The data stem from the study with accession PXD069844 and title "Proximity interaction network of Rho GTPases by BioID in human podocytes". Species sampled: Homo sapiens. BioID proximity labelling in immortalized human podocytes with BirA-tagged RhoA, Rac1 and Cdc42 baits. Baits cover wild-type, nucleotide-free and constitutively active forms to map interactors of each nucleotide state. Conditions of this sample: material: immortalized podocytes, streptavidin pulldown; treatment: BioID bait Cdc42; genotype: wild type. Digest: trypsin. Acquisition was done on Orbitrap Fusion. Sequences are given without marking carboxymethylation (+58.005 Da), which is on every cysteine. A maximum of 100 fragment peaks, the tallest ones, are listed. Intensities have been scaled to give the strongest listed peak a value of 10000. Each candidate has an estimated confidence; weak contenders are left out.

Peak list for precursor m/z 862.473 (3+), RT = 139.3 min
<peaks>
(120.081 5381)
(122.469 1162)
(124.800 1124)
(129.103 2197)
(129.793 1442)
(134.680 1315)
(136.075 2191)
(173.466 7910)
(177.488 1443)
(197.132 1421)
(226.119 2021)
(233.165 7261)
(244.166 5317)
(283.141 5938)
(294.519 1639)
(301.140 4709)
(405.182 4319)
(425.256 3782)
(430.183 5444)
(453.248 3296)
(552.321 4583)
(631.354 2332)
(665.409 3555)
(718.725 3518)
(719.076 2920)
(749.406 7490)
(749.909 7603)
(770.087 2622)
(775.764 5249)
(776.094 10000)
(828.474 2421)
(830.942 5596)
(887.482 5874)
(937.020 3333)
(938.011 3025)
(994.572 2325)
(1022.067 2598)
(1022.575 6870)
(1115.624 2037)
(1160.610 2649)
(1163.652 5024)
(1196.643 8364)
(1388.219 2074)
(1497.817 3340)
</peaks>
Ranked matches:
* FLPGQGLVLYPQIGDKLDIICPK 0.90
Modifications: only the fixed ones
Calculated monoisotopic mass: 2584.3975 Da
Explained intensity: 54%
Backbone bonds with an ion: 9 of 22
Protein match: Ephrin-B2 (EFNB2, P52799)
Residues: 42-64
Organism: Homo sapiens
Residues whose order the peaks leave open: F1-L2, P3-Q5, G6-L7, P11-D18, P22-K23
Interpreted peaks:
- y(2), 244.166
- y(3), 405.182
- y(5), 631.354
- y(13), 1497.817
- y(13)^2, 749.406
- y(14)^2, 830.942
- y(15)^2, 887.482
- y(16)^2, 937.020
- y(18)^2, 1022.067
- y(21)^3, 775.764
- y(1)-18, 129.103
- a(2), 233.165
- internal PGQ, 283.141
- internal PGQGL, 453.248
- internal PGQGLV, 552.321
- Imm-F, 120.081
- Imm-Y, 136.075
- y(13)^2 13C, 749.909
- y(21)^3 13C, 776.094